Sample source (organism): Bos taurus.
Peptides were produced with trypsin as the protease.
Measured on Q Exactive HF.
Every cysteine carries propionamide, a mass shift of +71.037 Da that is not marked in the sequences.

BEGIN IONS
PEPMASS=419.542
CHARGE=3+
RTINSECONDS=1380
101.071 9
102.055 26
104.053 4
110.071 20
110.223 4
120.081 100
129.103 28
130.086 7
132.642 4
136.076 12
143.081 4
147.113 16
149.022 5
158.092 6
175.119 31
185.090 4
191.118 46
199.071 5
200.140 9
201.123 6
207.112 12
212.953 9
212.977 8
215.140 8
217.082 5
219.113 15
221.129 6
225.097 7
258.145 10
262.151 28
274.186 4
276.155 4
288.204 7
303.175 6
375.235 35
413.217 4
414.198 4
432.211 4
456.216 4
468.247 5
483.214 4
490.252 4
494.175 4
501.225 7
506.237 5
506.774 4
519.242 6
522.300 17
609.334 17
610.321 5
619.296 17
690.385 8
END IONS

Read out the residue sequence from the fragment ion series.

For the precursor at m/z 419.542 in charge state 3+, the neutral mass is 1255.604 Da.

Start at 19.018 (water plus a proton) and follow the y series from the C-terminus:
y1 175.119: +156.101 = R
y2 262.151: +87.032 = S
y3 375.235: +113.084 = L/I
y4 522.300: +147.065 = F
y5 609.334: +87.034 = S
From the last y ion to the intact peptide (MH+): 647.28 = an unread stretch

Stepping through the b ions from the N-terminus, beginning from a proton (1.007):
b2 258.145: +257.138 = perhaps E + K, or R + T (order unknown)
b? 432.211: +174.066 = a gap consistent with C(+71.04), or S + S
b? 519.242: +87.031 = S

Between the cleavages of b 519.242 and y 609.334, by the precursor mass: 129.04 = E

Together the steps give (257.138 Da)(174.066 Da)SESFLSR, with each open stretch written as its mass. Each L may be isoleucine.

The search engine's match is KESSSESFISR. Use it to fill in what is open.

Gap 257.138 -> KE (257.138)
Gap 174.066 -> SS (174.064)
Whole peptide: calculated 1255.604 Da, measured 1255.604.

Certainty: 0.99
Fragment annotation: 102.055 [immonium E]; 120.081 [immonium F]; 158.092 [y1-NH3]; 175.119 [y1]; 199.071 [int(ES-H2O)]; 201.123 [int(IS)]; 217.082 [int(ES)]; 258.145 [b2]; 262.151 [y2]; 375.235 [y3]; 414.198 [b4-H2O]; 432.211 [b4]; 501.225 [b5-H2O]; 519.242 [b5]; 522.300 [y4]; 609.334 [y5]